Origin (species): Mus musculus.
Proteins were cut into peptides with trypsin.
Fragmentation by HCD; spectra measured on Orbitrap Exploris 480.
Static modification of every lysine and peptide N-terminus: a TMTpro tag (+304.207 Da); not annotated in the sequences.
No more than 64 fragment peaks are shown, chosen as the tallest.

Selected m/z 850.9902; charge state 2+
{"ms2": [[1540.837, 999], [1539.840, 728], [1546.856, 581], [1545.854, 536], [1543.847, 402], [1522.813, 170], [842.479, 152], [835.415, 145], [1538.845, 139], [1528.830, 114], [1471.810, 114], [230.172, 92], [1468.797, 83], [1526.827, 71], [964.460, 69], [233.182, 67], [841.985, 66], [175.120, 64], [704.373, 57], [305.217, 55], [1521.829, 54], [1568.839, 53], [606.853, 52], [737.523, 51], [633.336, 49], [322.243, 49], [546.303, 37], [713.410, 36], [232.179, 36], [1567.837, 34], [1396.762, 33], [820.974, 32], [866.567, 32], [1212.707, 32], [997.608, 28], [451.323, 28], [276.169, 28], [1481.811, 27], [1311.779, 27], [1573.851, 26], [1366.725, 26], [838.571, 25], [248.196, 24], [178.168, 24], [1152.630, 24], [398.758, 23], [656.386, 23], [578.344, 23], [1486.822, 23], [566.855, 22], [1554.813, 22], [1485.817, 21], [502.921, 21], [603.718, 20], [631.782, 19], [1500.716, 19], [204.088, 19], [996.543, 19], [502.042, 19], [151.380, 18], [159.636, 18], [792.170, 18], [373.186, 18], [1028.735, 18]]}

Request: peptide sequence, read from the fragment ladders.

Precursor at m/z 850.9902 and 2+, hence neutral mass 1699.966 Da.

From a start of water plus a proton (19.018), the y ions read from the C-terminal end:
y1 175.120: +156.102 = R
y2 276.169: +101.049 = T
y? 546.303: +270.134 = tentatively N + R, order unknown
y? 633.336: +87.033 = S
y? 704.373: +71.037 = A
y? 835.415: +131.042 = M
y? 964.460: +129.045 = E
Between the last y ion and the whole peptide (MH+): 736.51 = K(+304.21) with the terminal +304.21

b series, read from the N-terminus, starting from a proton (1.007):
b1 737.523: +736.516 = K(+304.21) with the terminal +304.21
b2 866.567: +129.044 = E
b3 997.608: +131.041 = M
b? 1212.707: +215.099 = tentatively N + T, or Q + S, order unknown
b? 1311.779: +99.072 = V
Subtract the last b ion from the whole peptide (MH+, less water): 371.18 = an unread stretch

Joining the ladders at b 1212.707 and y 546.303: 57.03 = G
Joining the ladders at b 1311.779 and y 276.169: 114.03 = N

matched_peptide = KEMASGVNTR; calculated_mass = 1699.954 Da.

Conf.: 0.99
Explained peaks: y1+ at 175.120, y2+ at 276.169, tag ion at 305.217, y3-NH3+ at 373.186, y5+ at 546.303, b5++ at 578.344, b6++ at 606.853, y6+ at 633.336, b7++ at 656.386, y7+ at 704.373, b8++ at 713.410, b1+ at 737.523, y8+ at 835.415, a2+ at 838.571, precursor-H2O++ at 841.985, precursor-NH3++ at 842.479, b2+ at 866.567, y9+ at 964.460, b3+ at 997.608, b6+ at 1212.707, b7+ at 1311.779